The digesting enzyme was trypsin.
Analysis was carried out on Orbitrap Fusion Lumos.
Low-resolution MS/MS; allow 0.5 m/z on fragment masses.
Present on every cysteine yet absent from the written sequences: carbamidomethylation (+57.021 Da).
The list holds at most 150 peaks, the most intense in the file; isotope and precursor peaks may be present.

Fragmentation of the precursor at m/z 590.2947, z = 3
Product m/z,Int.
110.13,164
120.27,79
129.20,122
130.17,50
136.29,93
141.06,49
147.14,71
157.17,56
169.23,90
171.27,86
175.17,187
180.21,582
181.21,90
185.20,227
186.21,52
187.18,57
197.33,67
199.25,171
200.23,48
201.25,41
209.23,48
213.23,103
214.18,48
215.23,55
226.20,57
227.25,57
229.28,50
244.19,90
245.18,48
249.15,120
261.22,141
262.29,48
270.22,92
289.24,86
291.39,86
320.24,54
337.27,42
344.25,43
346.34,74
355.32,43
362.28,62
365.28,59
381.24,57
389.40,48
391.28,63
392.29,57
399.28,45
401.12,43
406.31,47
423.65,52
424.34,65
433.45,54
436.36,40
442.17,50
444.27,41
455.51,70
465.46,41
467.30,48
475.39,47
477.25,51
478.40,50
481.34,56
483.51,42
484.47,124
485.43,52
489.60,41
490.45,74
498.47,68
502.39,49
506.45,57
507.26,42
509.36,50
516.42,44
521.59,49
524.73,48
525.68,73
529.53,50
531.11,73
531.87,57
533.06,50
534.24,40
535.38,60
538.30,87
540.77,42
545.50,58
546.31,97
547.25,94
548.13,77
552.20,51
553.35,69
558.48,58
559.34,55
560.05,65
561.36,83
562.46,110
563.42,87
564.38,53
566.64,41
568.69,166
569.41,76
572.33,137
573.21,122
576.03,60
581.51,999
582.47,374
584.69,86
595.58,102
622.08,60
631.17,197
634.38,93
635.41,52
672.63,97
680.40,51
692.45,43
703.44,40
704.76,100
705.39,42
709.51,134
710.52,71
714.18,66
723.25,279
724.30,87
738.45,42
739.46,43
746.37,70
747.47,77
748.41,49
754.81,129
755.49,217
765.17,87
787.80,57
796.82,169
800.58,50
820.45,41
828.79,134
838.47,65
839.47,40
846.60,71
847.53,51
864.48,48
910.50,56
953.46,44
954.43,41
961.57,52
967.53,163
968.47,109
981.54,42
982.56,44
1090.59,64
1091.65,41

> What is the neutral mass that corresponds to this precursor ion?
Applying (m/z − 1.00728) × 3 yields 1767.862 Da.

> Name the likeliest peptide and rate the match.
1. IM[+15.9949]TM[+15.9949]AVEDHQPPLVR [99%]

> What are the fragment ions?
110.13 → immonium H
175.17 → y1
261.22 → b2
291.39 → y5^2
344.25 → b3-H2O
362.28 → b3
484.47 → y4
485.43 → y4 13C
509.36 → b4
581.51 → y5
582.47 → y5 13C
584.69 → precursor-H2O^3
595.58 → y10^2
631.17 → y11^2
634.38 → b11-H2O^2
704.76 → y12^2
709.51 → y6
710.52 → y6 13C
754.81 → y13^2
828.79 → y14^2
846.60 → y7
961.57 → y8
1090.59 → y9
1091.65 → y9 13C

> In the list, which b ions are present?
b2, b3 and b4.